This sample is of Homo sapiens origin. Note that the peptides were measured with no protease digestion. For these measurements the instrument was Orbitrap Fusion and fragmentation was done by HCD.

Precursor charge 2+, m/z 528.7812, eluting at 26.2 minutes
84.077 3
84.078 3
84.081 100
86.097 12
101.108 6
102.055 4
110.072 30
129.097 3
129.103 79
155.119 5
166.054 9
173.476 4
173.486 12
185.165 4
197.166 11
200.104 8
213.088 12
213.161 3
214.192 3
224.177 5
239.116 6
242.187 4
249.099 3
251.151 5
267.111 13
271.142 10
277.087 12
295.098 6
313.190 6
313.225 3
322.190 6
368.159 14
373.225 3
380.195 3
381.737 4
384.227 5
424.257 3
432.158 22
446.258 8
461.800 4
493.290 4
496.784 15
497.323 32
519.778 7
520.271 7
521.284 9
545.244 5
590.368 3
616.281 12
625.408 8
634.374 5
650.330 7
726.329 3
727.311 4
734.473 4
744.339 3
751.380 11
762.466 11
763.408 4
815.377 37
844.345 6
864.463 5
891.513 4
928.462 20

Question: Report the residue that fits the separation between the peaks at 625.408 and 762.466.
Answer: The gap equals 137.058 and corresponds to histidine (H), which has a residue mass of 137.059.

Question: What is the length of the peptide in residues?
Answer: Residue count: 9.

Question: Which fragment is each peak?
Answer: [(166.05, "y1"), (295.10, "y2"), (432.16, "y3"), (545.24, "y4"), (616.28, "y5"), (744.34, "y6"), (815.38, "y7"), (928.46, "y8"), (242.19, "b2"), (313.23, "b3"), (625.41, "b6"), (762.47, "b7"), (381.74, "b7++"), (891.51, "b8"), (446.26, "b8++"), (277.09, "y2-H2O"), (368.16, "y3-CH4SO"), (726.33, "y6-H2O"), (727.31, "y6-NH3"), (751.38, "y7-CH4SO"), (864.46, "y8-CH4SO"), (224.18, "b2-H2O"), (424.26, "b4-NH3"), (373.23, "b7-NH3++"), (101.11, "a1"), (214.19, "a2"), (734.47, "a7"), (496.78, "precursor-CH4SO++"), (519.78, "precursor-H2O++"), (520.27, "precursor-NH3++"), (271.14, "internal AQA"), (313.19, "internal LAQ"), (322.19, "internal ALH"), (380.20, "internal LHE"), (384.23, "internal LAQA"), (84.08, "imm K-NH3"), (86.10, "imm L/I"), (102.06, "imm E"), (110.07, "imm H")]

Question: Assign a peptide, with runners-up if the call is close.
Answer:
- KLAQALHEM[Oxidation], 99%

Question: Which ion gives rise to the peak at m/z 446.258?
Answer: For m/z 446.258, the assignment is b8++: the first 8 residues (KLAQALHE), charge 2+.

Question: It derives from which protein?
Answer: Lamin-B1 (LMNB1, P20700), residues 241 to 249.

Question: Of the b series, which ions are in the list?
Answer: b2, b3, b6, b7 and b8.